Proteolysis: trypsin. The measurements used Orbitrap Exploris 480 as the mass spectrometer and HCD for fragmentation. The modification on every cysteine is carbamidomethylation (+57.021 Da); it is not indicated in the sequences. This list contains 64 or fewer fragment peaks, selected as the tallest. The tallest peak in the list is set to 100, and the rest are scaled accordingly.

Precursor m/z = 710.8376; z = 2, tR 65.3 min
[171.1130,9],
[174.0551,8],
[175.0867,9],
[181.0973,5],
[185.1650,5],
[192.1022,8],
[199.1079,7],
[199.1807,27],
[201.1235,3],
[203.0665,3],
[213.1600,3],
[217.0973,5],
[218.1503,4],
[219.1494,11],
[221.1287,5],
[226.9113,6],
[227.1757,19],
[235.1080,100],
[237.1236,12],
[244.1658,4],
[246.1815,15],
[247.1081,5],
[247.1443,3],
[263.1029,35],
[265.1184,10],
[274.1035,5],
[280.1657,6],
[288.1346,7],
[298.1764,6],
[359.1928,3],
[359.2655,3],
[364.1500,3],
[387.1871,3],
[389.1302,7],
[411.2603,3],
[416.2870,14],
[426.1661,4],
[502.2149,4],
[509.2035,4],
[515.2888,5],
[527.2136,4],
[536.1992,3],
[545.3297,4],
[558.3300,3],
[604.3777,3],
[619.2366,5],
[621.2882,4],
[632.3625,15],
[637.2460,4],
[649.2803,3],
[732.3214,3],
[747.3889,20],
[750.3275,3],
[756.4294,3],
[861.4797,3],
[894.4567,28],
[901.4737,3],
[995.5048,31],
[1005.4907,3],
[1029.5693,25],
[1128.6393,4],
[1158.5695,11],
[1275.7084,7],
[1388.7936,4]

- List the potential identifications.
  {"DFYTFDSEGIVK": "99%"}

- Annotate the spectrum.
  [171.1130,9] internal GI,
[174.0551,8] unknown,
[175.0867,9] unknown,
[181.0973,5] unknown,
[185.1650,5] internal IV-CO,
[192.1022,8] unknown,
[199.1079,7] unknown,
[199.1807,27] unknown,
[201.1235,3] unknown,
[203.0665,3] internal DS,
[213.1600,3] internal IV,
[217.0973,5] unknown,
[218.1503,4] unknown,
[219.1494,11] unknown,
[221.1287,5] unknown,
[226.9113,6] unknown,
[227.1757,19] unknown,
[235.1080,100] a2+,
[237.1236,12] internal YT-CO,
[244.1658,4] unknown,
[246.1815,15] y2+,
[247.1081,5] internal YT-H2O,
[247.1443,3] unknown,
[263.1029,35] b2+,
[265.1184,10] internal YT,
[274.1035,5] internal SEG,
[280.1657,6] unknown,
[288.1346,7] unknown,
[298.1764,6] unknown,
[359.1928,3] unknown,
[359.2655,3] y3+,
[364.1500,3] internal TFD,
[387.1871,3] internal SEGI,
[389.1302,7] internal DSEG,
[411.2603,3] unknown,
[416.2870,14] y4+,
[426.1661,4] b3+,
[502.2149,4] unknown,
[509.2035,4] b4-H2O+,
[515.2888,5] unknown,
[527.2136,4] b4+,
[536.1992,3] unknown,
[545.3297,4] y5+,
[558.3300,3] unknown,
[604.3777,3] unknown,
[619.2366,5] unknown,
[621.2882,4] unknown,
[632.3625,15] y6+,
[637.2460,4] unknown,
[649.2803,3] unknown,
[732.3214,3] unknown,
[747.3889,20] y7+,
[750.3275,3] unknown,
[756.4294,3] unknown,
[861.4797,3] unknown,
[894.4567,28] y8+,
[901.4737,3] unknown,
[995.5048,31] y9+,
[1005.4907,3] unknown,
[1029.5693,25] unknown,
[1128.6393,4] unknown,
[1158.5695,11] y10+,
[1275.7084,7] unknown,
[1388.7936,4] unknown

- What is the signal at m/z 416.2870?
  At m/z 416.2870 the ion is y4+, which denotes the last 4 residues (GIVK), charge 1+.

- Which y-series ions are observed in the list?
  y2, y3, y4, y5, y6, y7, y8, y9 and y10.

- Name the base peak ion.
  The ion a2+ accounts for m/z 235.1080: the first 2 residues (DF), charge 1+, minus CO.

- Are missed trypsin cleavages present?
  No.